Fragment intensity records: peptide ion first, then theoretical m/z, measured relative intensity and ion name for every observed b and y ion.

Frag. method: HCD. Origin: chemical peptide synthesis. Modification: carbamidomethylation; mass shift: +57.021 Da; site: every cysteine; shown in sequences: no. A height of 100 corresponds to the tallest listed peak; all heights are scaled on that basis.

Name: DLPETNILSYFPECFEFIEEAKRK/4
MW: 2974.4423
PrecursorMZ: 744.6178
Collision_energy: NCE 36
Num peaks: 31
147.113 3 y1
229.118 24 b2
303.214 8 y2
316.198 1 y5^2
326.171 2 b3
380.719 1 y6^2
431.309 5 y3
455.214 1 b4
502.346 8 y4
510.795 2 y8^2
561.612 34 y13^3
575.317 2 y9^2
610.635 7 y14^3
631.389 8 y5
648.851 3 y10^2
670.304 6 b6
728.866 14 y11^2
760.431 14 y6
783.388 9 b7
793.388 9 y12^2
841.914 100 y13^2
873.515 8 y7
896.472 1 b8
915.448 19 y14^2
916.451 14 y22^3
983.504 2 b9
996.980 4 y15^2
1020.584 8 y8
1040.496 12 y16^2
1097.038 4 y17^2
1149.626 4 y9

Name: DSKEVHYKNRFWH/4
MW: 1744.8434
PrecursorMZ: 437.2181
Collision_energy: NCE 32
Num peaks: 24
156.077 100 y1
203.066 3 b2
331.161 1 b3
342.156 4 y2
348.669 2 b6^2
380.188 5 y5^2
396.533 25 y8^3
429.556 15 y9^3
444.235 15 y6^2
460.204 9 b4
472.570 15 y10^3
489.224 2 y3
515.269 15 y11^3
525.767 39 y7^2
530.932 2 b12^3
544.279 9 y12^3
559.272 4 b5
594.297 21 y8^2
643.831 9 y9^2
696.331 3 b6
708.352 12 y10^2
759.369 8 y5
887.464 6 y6
1050.527 4 y7

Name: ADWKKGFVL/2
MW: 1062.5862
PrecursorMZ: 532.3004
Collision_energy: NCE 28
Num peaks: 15
132.102 16 y1
187.071 24 b2
231.170 15 y2
373.151 6 b3
439.268 100 y7^2
466.753 33 b8^2
496.782 29 y8^2
563.355 17 y5
629.341 3 b5
686.362 5 b6
691.450 22 y6
833.430 17 b7
877.529 18 y7
932.499 15 b8
992.556 2 y8

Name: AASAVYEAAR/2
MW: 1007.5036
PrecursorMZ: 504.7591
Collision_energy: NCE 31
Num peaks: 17
143.081 19 b2
175.119 25 y1
230.114 12 b3
246.156 2 y2
301.151 11 b4
305.153 2 y5^2
317.193 12 y3
354.687 4 y6^2
400.219 6 b5
433.722 2 y8^2
446.236 24 y4
469.241 11 y9^2
609.299 100 y5
708.367 54 y6
779.405 20 y7
866.437 39 y8
937.474 2 y9

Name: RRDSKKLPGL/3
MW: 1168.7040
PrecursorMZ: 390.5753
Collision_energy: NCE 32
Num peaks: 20
132.102 21 y1
157.108 7 b2^2
189.123 7 y2
214.622 36 b3^2
258.138 2 b4^2
286.176 71 y3
313.210 8 b2
322.185 22 b5^2
371.745 3 y7^2
386.233 100 b6^2
399.260 7 y4
428.236 9 b3
442.775 78 b7^2
491.301 3 b8^2
515.268 6 b4
519.812 31 b9^2
527.355 2 y5
643.363 10 b5
771.458 8 b6
884.542 2 b7

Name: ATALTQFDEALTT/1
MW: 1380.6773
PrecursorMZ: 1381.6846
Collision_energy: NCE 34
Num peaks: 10
173.092 43 b2
221.113 8 y2
244.129 84 b3
357.213 100 b4
458.261 92 b5
586.320 59 b6
733.388 41 b7
848.415 24 b8
977.457 27 b9
1048.495 19 b10

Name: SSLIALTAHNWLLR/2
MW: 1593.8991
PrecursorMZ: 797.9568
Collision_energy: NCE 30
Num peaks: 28
175.071 5 b2
175.119 15 y1
288.155 49 b3
288.203 7 y2
401.239 24 b4
401.287 4 y3
455.256 5 y7^2
472.277 33 b5
505.780 13 y8^2
562.322 17 y9^2
585.361 7 b6
587.366 9 y4
597.841 34 y10^2
654.383 30 y11^2
686.408 3 b7
701.409 21 y5
710.925 10 y12^2
754.441 2 y13^2
757.445 1 b8
838.468 52 y6
894.504 4 b9
909.505 51 y7
1008.547 3 b10
1010.553 100 y8
1123.637 60 y9
1194.674 93 y10
1307.758 17 y11
1420.795 4 b13

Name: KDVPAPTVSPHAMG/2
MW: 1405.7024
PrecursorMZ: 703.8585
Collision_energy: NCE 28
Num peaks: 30
207.080 2 y2
244.129 21 b2
278.117 2 y3
343.198 93 b3
415.176 14 y4
440.250 4 b4
448.248 3 b9^2
448.718 13 y9^2
496.774 2 b10^2
511.287 25 b5
512.229 33 y5
532.763 12 y11^2
565.304 89 b11^2
582.298 13 y12^2
599.261 21 y6
600.822 100 b12^2
608.340 2 b6
666.342 31 b13^2
698.329 4 y7
709.388 3 b7
799.377 3 y8
808.456 10 b8
895.488 17 b9
896.429 45 y9
967.467 10 y10
992.541 4 b10
1064.519 88 y11
1129.600 6 b11
1163.588 7 y12
1278.615 5 y13